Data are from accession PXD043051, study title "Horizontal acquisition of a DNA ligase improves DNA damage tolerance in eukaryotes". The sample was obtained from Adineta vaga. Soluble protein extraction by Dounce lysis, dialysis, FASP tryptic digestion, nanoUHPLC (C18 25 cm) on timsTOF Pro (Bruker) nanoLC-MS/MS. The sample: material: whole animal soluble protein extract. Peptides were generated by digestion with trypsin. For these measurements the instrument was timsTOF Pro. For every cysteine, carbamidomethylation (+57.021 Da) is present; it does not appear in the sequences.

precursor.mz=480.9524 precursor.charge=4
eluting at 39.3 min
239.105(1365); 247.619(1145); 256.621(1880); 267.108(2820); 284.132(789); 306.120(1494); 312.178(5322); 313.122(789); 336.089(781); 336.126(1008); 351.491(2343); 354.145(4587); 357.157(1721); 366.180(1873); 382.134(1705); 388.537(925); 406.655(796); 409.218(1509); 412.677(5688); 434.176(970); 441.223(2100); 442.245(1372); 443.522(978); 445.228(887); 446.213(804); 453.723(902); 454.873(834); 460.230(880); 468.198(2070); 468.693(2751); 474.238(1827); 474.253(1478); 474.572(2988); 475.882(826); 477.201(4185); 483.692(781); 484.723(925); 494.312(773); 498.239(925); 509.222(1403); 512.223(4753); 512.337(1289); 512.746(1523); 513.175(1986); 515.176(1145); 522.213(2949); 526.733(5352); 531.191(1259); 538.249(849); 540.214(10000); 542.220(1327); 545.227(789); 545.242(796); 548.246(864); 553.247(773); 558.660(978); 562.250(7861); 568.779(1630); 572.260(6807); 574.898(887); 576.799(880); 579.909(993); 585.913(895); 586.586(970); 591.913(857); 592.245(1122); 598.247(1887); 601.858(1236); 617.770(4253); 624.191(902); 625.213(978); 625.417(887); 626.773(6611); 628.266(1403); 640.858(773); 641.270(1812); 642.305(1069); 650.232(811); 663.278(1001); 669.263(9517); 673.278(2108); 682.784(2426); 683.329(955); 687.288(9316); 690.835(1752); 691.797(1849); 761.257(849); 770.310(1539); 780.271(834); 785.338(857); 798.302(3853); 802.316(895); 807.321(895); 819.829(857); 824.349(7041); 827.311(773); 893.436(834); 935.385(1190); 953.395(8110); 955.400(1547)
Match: HESWEEAVEHDMEHR (confidence 99%)
Modifications: none | Intensity explained: 63% | Backbone bonds with an ion: 12 of 14 | Measured neutral mass: 1919.780 Da | Order not shown by the fragments: H1-E2, H14-R15
Peak labels:
312.178	y2
441.223	y3
572.260	y4
687.288	y5
824.349	y6
412.677	y6^2
953.395	y7
477.201	y7^2
526.733	y8^2
351.491	y8^3
562.250	y9^2
626.773	y10^2
267.108	b2
354.145	b3
540.214	b4
669.263	b5
798.302	b6
617.770	b10^2
807.321	y6-NH3
935.385	y7-H2O
468.198	y7-H2O^2
468.693	y7-NH3^2
553.247	y9-H2O^2
682.784	y11-NH3^2
336.126	b3-H2O
522.213	b4-H2O
512.223	a4
641.270	a5
770.310	a6
366.180	internal-VEH
382.134	internal-EHD
513.175	internal-EHDM